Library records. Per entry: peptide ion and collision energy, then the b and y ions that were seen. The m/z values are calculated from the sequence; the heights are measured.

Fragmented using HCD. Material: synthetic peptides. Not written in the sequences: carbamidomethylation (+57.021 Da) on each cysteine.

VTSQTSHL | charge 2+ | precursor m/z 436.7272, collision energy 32
132.102 11 y1
201.123 45 b2
269.161 81 y2
293.153 6 y5++
356.193 44 y3
371.180 7 b7++
457.241 40 y4
585.299 17 y5
672.331 100 y6
773.379 63 y7

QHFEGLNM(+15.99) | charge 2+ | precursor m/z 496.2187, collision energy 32
166.053 100 y1
266.125 34 b2
280.096 50 y2
356.674 3 b6++
413.193 26 b3
542.236 13 b4
599.257 41 b5
712.341 44 b6
826.384 10 b7

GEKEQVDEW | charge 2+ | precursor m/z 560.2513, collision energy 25
187.071 10 b2
205.097 100 y1
315.166 3 b3
334.140 12 y2
393.685 4 b7++
444.209 10 b4
449.167 12 y3
458.206 5 b8++
548.235 7 y4
572.267 18 b5
671.336 41 b6
676.294 3 y5
786.363 40 b7
805.336 3 y6
915.405 91 b8
933.431 19 y7

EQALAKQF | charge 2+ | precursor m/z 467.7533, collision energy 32
166.086 90 y1
258.108 50 b2
294.145 70 y2
303.684 5 y5++
329.146 27 b3
422.240 92 y3
493.277 100 y4
606.361 38 y5
677.398 52 y6
769.420 5 b7

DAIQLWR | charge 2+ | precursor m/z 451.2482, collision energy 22
175.119 7 y1
187.071 24 b2
300.155 19 b3
301.674 5 y4++
358.216 42 y5++
361.198 21 y2
393.735 1 y6++
428.214 7 b4
474.282 41 y3
541.298 5 b5
602.341 100 y4
715.425 30 y5

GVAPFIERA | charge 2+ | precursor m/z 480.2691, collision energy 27
157.097 22 b2
228.134 10 b3
318.179 3 y5++
366.706 100 y6++
375.199 5 y3
402.224 23 y7++
488.283 14 y4
635.351 19 y5
732.404 55 y6
803.441 15 y7

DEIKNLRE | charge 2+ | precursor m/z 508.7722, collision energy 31
148.060 1 y1
245.077 54 b2
304.162 5 y2
330.195 19 y5++
358.161 2 b3
386.737 39 y6++
417.246 12 y3
435.246 7 b7++
451.259 10 y7++
531.289 76 y4
659.383 100 y5
772.468 36 y6

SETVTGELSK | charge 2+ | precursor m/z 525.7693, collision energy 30
147.113 4 y1
217.082 65 b2
234.145 13 y2
318.130 21 b3
347.229 9 y3
417.198 2 b4
476.271 3 y4
533.293 28 y5
634.341 100 y6
733.409 37 y7
834.457 92 y8

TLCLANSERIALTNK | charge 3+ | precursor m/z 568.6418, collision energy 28
147.113 3 y1
215.139 13 b2
261.156 3 y2
362.203 3 y3
375.170 4 b3
475.287 1 y4
516.296 2 y9++
546.325 1 y5
573.317 6 y10++
608.836 23 y11++
665.378 29 y12++
745.393 100 y13++
801.935 3 y14++
1229.631 1 b11

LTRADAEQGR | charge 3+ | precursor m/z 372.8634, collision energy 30
175.119 31 y1
186.124 3 b3++
215.139 2 b2
232.140 24 y2
279.156 2 b5++
360.199 46 y3
379.196 2 b7++
443.225 6 b8++
451.726 12 y8++
489.242 13 y4
502.249 100 y9++
557.304 37 b5
560.279 11 y5
628.341 22 b6
675.306 2 y6
746.343 5 y7
757.384 7 b7

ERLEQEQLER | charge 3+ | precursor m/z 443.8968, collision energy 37
175.119 76 y1
209.126 1 y3++
286.151 40 b2
304.162 49 y2
399.235 16 b3
417.246 71 y3
528.278 100 b4
545.304 61 y4
656.336 36 b5
674.347 19 y5
785.379 15 b6
802.405 5 y6
913.437 3 b7

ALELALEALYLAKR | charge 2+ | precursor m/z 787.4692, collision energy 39
175.119 34 y1
185.128 100 b2
303.214 6 y2
314.171 92 b3
374.251 11 y3
427.255 22 b4
482.285 1 y8++
487.335 10 y4
498.292 16 b5
538.827 1 y9++
574.345 2 y10++
611.376 3 b6
650.398 19 y5
740.419 1 b7
763.482 18 y6
834.520 38 y7
963.562 44 y8
1076.646 43 y9
1147.683 41 y10
1260.767 15 y11
1389.810 9 y12

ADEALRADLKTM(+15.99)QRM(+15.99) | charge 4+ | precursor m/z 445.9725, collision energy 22
166.053 2 y1
187.071 18 b2
316.114 3 b3
349.652 1 y5++
427.885 5 y10+++
465.580 13 y11+++
470.241 15 y7++
489.259 27 y12+++
532.273 100 y13+++
563.273 2 y9++
570.615 86 y14+++
656.336 3 b6
698.296 1 y5

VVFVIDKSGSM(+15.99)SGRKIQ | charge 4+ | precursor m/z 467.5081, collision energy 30
147.076 15 y1
199.144 29 b2
260.160 3 y2
301.193 2 y5++
346.213 8 b3
388.255 1 y3
398.880 3 y11+++
418.226 3 y7++
437.222 6 y12+++
461.742 3 y8++
474.917 33 y13+++
490.253 8 y9++
507.940 25 y14+++
533.769 23 y10++
536.624 1 b15+++
556.963 66 y15+++
589.986 11 y16+++
597.817 36 y11++
601.378 3 y5
655.330 55 y12++
688.410 6 y6
711.872 100 y13++
761.406 30 y14++
834.941 4 y15++
835.445 7 y7
979.499 3 y9
1066.531 6 y10